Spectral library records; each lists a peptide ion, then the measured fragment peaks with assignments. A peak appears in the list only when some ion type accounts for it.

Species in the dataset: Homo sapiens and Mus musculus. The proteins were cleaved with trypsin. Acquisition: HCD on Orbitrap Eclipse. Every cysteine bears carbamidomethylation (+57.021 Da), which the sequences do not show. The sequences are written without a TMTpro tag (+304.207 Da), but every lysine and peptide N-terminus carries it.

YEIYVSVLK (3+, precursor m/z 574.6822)
136.075:67 <imm(Y)>
159.113:10 <int. VS-CO>
169.097:2 <int. VS-H2O>
187.107:6 <int. VS>
235.144:3 <int. YV-CO>
263.138:1 <int. YV>
305.214:17 <tag ion>
332.160:13 <int. YVS-H2O>
350.171:1 <int. YVS>
440.283:4 <a1>
451.320:100 <y1>
468.277:16 <b1>
546.392:1 <y2-H2O>
564.404:54 <y2>
569.325:6 <a2>
597.320:75 <b2>
663.472:8 <y3>
710.404:99 <b3>
750.504:13 <y4>
845.472:7 <a4>
849.573:2 <y5>
855.457:2 <b4-H2O>
873.466:47 <b4>
972.536:5 <b5>
1041.556:18 <b6-H2O>
1059.569:3 <b6>
1140.625:1 <b7-H2O>
Estimated confidence: near certain, 99%

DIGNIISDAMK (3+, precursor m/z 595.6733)
172.071:2 <int. GN>
175.071:1 <int. SD-CO>
183.113:1 <int. IS-H2O>
201.123:1 <int. IS>
203.066:4 <int. SD>
274.103:3 <int. SDA>
298.140:2 <int. ISD-H2O>
305.214:5 <tag ion>
316.150:1 <int. ISD>
420.241:14 <b1>
451.320:33 <y1>
505.331:1 <a2>
533.325:11 <b2>
582.360:21 <y2>
590.347:15 <b3>
653.397:10 <y3>
676.395:9 <a4>
704.389:100 <b4>
768.424:5 <y4>
789.478:11 <a5>
817.473:37 <b5>
837.444:1 <y5-H2O>
855.455:15 <y5>
930.557:2 <b6>
968.540:2 <y6>
Estimated confidence: near certain, 99%

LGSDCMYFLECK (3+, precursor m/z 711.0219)
120.081:43 <imm(F)>
136.076:80 <imm(Y)>
215.139:6 <int. LE-CO>
233.165:13 <int. FL-CO>
242.077:2 <int. GSD-H2O>
243.134:4 <int. LE>
260.088:1 <int. GSD>
261.160:5 <int. FL>
276.065:2 <int. DC>
283.144:8 <int. YF-CO>
305.215:18 <tag ion>
306.179:4 <y2^2+>
311.139:4 <int. YF>
363.097:1 <int. SDC>
390.304:6 <a1>
418.299:31 <b1>
451.320:53 <y1>
475.320:16 <b2>
534.357:3 <a3>
544.342:4 <b3-H2O>
562.353:14 <b3>
593.340:2 <y2-H2O>
594.325:2 <y2-NH3>
611.351:59 <y2>
659.369:2 <b4-H2O>
677.379:47 <b4>
722.383:11 <y3-H2O>
740.394:35 <y3>
809.415:23 <a5>
819.399:2 <b5-H2O>
837.410:100 <b5>
853.477:17 <y4>
940.455:25 <a6>
950.439:2 <b6-H2O>
968.450:83 <b6>
1000.546:7 <y5>
1103.518:14 <a7>
1131.514:28 <b7>
1250.589:3 <a8>
1278.581:5 <b8>
Estimated confidence: near certain, 99%

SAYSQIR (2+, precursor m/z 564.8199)
136.076:36 <imm(Y)>
157.108:6 <y1-H2O>
158.092:27 <y1-NH3>
175.119:100 <y1>
271.176:21 <y2-NH3>
288.203:15 <y2>
304.130:5 <int. AYS-H2O>
305.214:31 <tag ion>
322.140:9 <int. AYS>
329.181:6 <int. SQI>
361.151:9 <int. YSQ-H2O>
364.252:6 <a1>
379.161:9 <int. YSQ>
392.246:22 <b1>
399.235:5 <y3-NH3>
416.262:9 <y3>
445.273:5 <b2-H2O>
463.284:50 <b2>
486.266:6 <y4-NH3>
503.293:14 <y4>
555.813:6 <precursor-H2O^2+>
598.352:16 <a3>
626.347:44 <b3>
666.355:13 <y5>
685.382:7 <a4>
695.367:12 <b4-H2O>
713.378:29 <b4>
737.393:18 <y6>
813.445:7 <a5>
823.426:13 <b5-H2O>
841.436:31 <b5>
Estimated confidence: near certain, 99%

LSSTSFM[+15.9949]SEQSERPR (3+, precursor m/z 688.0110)
120.081:64 <imm(F)>
175.119:36 <y1>
214.640:23 <y3^2+>
254.161:16 <y2-H2O>
255.145:19 <y2-NH3>
270.156:8 <y4-H2O^2+>
272.172:66 <y2>
279.162:11 <y4^2+>
305.215:23 <tag ion>
327.130:8 <int. SEQ-H2O>
345.140:8 <int. SEQ>
386.707:18 <y6^2+>
390.304:16 <a1>
411.247:16 <y3-NH3>
418.299:37 <b1>
428.273:21 <y3>
451.228:16 <y7^2+>
494.744:13 <y8^2+>
505.331:22 <b2>
540.290:12 <y4-NH3>
574.352:14 <b3-H2O>
592.363:26 <b3>
627.321:31 <y5-NH3>
644.348:10 <y5>
665.416:8 <a4>
666.679:43 <precursor-CH4SO^3+>
667.013:100 <precursor-CH4SO^3+ iso1>
675.400:21 <b4-H2O>
693.410:29 <b4>
752.448:15 <a5>
755.380:25 <y6-NH3>
762.432:40 <b5-H2O>
772.406:17 <y6>
780.442:53 <b5>
884.425:21 <y7-NH3>
899.515:32 <a6>
901.443:11 <y7>
927.511:16 <b6>
971.455:38 <y8-NH3>
988.480:20 <y8>
1071.516:21 <y9-CH4SO>
1305.617:9 <y11-CH4SO>
1580.729:8 <y14-CH4SO>
1581.727:10 <y14-CH4SO iso1>
Estimated confidence: near certain, 99%